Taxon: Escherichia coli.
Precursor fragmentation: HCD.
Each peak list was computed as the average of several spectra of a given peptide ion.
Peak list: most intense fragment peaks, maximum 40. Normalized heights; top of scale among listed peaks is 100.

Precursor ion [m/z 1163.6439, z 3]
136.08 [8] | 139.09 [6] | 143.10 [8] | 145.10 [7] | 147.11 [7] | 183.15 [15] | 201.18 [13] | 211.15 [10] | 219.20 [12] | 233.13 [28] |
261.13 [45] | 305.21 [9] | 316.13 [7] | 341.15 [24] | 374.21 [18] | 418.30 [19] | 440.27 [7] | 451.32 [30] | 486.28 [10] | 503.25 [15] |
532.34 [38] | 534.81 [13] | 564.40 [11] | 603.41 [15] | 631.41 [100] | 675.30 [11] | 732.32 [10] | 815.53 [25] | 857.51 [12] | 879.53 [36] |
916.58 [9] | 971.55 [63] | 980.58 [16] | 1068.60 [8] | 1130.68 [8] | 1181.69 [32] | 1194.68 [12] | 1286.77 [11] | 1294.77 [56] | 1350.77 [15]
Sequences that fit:
#1 [iTRAQ8plex]-LNVPENPIIPYIEGDGIGVDVTPAM[Oxidation]LK[iTRAQ8plex] | 0.99
Formula: C144[13C]14H258N36[15N]2O47S
Calculated mass: 3487.9098 Da
Share of listed intensity explained: 89%
Species: Escherichia coli
Order not fixed by the main ion series: P4-E5, P10-I17, G18-V19, D20-V21, P23-M25
Marked peaks: 136.08 is immonium Y, 183.15 is int(PI-CO), 211.15 is int(PI), 233.13 is int(PY-CO), 261.13 is int(PY), 305.21 is whole tag, 316.13 is int(PAM[Oxidation]), 341.15 is int(PEN), 374.21 is int(IPY), 418.30 is b1, 440.27 is y5(2+), 451.32 is y1, 503.25 is int(PYIE), 532.34 is b2, 564.40 is y2, 603.41 is a3, 631.41 is b3, 675.30 is int(PYIEGD), 815.53 is y5-CH4SO, 857.51 is b5, 879.53 is y5, 916.58 is y6-CH4SO, 971.55 is b6, 980.58 is y6, 1068.60 is b7, 1130.68 is y8-CH4SO, 1181.69 is b8, 1194.68 is y8, 1286.77 is y10-CH4SO, 1294.77 is b9, 1350.77 is y10